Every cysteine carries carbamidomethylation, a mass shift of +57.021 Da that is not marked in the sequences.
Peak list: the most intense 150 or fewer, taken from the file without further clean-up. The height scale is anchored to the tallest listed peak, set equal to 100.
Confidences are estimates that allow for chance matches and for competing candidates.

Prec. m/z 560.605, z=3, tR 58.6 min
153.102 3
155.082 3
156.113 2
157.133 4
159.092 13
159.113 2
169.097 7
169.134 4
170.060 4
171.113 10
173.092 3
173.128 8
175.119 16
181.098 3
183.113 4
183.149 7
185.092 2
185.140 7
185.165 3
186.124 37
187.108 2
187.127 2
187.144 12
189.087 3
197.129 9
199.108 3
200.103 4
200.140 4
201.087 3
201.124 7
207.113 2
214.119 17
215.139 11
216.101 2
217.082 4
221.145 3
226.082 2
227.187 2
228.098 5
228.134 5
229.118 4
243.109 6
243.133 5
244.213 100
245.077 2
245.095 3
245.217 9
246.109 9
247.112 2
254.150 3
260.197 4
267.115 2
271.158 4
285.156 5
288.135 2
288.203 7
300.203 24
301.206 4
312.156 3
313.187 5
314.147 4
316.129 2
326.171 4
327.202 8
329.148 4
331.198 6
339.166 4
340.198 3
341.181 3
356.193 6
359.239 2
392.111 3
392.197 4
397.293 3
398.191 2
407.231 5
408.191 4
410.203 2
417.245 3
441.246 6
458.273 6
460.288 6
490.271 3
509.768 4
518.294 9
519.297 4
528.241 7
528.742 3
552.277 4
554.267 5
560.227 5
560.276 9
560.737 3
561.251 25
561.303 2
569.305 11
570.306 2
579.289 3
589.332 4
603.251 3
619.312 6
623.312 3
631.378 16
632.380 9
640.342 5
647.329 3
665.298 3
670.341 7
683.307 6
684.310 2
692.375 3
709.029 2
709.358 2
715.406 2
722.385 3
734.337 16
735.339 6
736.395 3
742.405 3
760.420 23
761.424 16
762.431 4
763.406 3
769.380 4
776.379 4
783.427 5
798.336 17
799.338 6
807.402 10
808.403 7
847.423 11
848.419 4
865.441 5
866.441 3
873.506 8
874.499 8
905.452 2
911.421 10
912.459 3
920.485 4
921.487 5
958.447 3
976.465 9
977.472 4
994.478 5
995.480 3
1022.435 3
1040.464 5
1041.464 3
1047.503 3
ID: NVLNQAELDEM[Oxidation]M[Oxidation]IK
Chance of being right: 99%
Alternatives: nothing close
Modifications: oxidation on M11 and oxidation on M12
Calculated mass: 1678.7906 Da
Explained intensity: 27%
Bond coverage: 11 of 13
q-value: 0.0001
Source protein: Enolase 1 (ENO, P51555)
Position in protein: 81-94
Residues whose order the peaks leave open: N1-V2, I13-K14
Fragment assignments: y2 260.197; y3 407.231; y4 554.267; y5 683.307; y6 798.336; y7 911.421; y8 1040.464; b2 214.119; b3 327.202; b4 441.246; b5 569.305; b6 640.342; b7 769.380; y4-CH4SO 490.271; y5-CH4SO 619.312; y5-H2O 665.298; y6-CH4SO 734.337; y7-CH4SO 847.423; y8-CH4SO 976.465; y9-CH4SO 1047.503; b5-NH3 552.277; b6-NH3 623.312; b8-NH3 865.441; a2 186.124; NQA internal 314.147; QAE internal 329.148; LNQ internal 356.193; DEM[Oxidation] internal 392.111; a2 isotope 187.127; b5 isotope 570.306; y5 isotope 684.310; y6-CH4SO isotope 735.339; y6 isotope 799.338; y7-CH4SO isotope 848.419; b8-NH3 isotope 866.441; y8-CH4SO isotope 977.472; y8 isotope 1041.464
Probable co-eluting peptide: SGTLELTELR, charge 2, m/z 559.81; its peaks: y1 175.119; b3 246.109; y2 288.203; y3 417.245; y4 518.294; y5 631.378; y6 760.420; y7 873.506

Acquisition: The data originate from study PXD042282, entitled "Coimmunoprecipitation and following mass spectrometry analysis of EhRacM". In terms of species, the sample is from Entamoeba histolytica HM-1:IMSS. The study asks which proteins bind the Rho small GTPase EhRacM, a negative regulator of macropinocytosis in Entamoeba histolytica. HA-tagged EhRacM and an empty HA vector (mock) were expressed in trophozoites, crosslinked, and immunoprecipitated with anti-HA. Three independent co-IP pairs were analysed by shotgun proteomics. Sample conditions: strain: HM-1:IMSS; material: trophozoites; genotype: empty vector (pEhEx-HA mock); treatment: DSP crosslinking; medium: BIS medium; extract: anti-HA co-immunoprecipitation eluate. Proteins were cut into peptides with trypsin. Measured on Orbitrap Fusion Lumos.